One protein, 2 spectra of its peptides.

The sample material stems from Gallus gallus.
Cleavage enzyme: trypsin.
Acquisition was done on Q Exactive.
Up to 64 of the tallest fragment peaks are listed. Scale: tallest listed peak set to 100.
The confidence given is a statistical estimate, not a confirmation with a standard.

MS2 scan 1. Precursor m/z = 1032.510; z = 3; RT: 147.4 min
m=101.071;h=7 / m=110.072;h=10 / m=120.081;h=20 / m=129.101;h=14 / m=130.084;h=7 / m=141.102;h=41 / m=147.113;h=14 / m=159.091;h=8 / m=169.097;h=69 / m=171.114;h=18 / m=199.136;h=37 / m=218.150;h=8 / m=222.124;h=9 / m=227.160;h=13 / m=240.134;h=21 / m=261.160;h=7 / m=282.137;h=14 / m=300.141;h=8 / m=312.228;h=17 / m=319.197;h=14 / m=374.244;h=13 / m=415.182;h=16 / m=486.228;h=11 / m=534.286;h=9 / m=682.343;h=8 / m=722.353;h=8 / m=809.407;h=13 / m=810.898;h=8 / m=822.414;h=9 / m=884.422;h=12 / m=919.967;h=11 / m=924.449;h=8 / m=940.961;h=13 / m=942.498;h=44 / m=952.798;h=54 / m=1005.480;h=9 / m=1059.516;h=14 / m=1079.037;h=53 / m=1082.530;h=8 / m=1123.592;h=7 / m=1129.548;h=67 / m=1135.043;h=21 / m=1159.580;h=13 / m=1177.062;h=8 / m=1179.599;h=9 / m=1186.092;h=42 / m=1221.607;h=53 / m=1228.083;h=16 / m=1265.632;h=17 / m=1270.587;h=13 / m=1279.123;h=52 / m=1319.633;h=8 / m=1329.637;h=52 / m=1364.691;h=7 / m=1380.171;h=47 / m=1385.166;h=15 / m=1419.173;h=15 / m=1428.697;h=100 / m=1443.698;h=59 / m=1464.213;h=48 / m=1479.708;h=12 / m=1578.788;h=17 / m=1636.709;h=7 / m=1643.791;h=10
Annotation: 147.113 (y1 +K) | 218.150 (y2 +A) | 319.197 (y3 +T) | 534.286 (y5 +SQ) | 809.407 (y7 +QF) | 924.449 (y8 +D) | 810.898 (y13^2) | 884.422 (y14^2 +F) | 940.961 (y15^2 +L) | 1005.480 (y16^2 +E) | 1129.548 (y18^2 +TF) | 1186.092 (y19^2 +L) | 1221.607 (y20^2 +A) | 1279.123 (y21^2 +D) | 1329.637 (y22^2 +T) | 1380.171 (y23^2 +T) | 1428.697 (y24^2 +P) | 952.798 (y24^3) | 1464.213 (y25^2 +A) | 169.097 (b2 +AP) | 240.134 (b3 +A) | 129.101 (y1-H2O) | 222.124 (b3-H2O) | 1135.043 (b20-H2O^2) | 141.102 (a2) | 261.160 (internal LF) | 415.182 (internal PTTD) | 101.071 (imm Q) | 120.081 (imm F) | 159.091 (imm W)
Candidates: {"APAPTTDALTFELFWRPEQDQFSQTAK": "99%"}

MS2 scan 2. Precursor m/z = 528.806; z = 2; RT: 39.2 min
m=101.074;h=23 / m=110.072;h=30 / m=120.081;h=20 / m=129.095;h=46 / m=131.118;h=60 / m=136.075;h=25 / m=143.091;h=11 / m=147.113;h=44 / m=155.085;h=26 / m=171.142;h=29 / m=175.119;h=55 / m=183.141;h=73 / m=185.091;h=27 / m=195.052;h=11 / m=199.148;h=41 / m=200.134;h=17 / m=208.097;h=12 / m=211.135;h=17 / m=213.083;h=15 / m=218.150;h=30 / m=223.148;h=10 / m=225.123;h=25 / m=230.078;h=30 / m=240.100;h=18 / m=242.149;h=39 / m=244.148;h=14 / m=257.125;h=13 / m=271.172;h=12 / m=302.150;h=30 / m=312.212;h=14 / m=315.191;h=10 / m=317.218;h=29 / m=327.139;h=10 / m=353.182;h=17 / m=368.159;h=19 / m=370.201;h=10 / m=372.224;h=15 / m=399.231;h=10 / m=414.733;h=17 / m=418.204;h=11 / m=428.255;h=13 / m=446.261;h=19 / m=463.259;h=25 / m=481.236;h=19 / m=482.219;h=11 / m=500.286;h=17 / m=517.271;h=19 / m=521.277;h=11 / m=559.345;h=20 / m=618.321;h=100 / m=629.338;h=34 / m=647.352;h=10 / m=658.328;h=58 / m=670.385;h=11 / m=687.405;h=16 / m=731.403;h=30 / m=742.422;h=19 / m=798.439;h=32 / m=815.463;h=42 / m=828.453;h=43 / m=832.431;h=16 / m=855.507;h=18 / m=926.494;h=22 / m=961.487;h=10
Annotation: 147.113 (y1 +K) | 218.150 (y2 +A) | 317.218 (y3 +V) | 446.261 (y4 +E) | 559.345 (y5 +L) | 687.405 (y6 +Q) | 815.463 (y7 +Q) | 242.149 (b2 +LQ) | 428.255 (y4-H2O) | 271.172 (y5-H2O^2) | 798.439 (y7-NH3) | 399.231 (y7-H2O^2) | 926.494 (y8-NH3) | 463.259 (y8-H2O^2) | 225.123 (b2-NH3) | 353.182 (b3-NH3) | 481.236 (b4-NH3)
Candidates: {"LQQQLEVAK": "99%"}

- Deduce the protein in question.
  Dynactin subunit 2 (DCTN2, A0A8V0ZTS5).

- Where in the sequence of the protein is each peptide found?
  LQQQLEVAK (182-190), APAPTTDALTFELFWRPEQDQFSQTAK (203-229).

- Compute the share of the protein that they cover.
  Covered: 36 of 407 residues = 9%.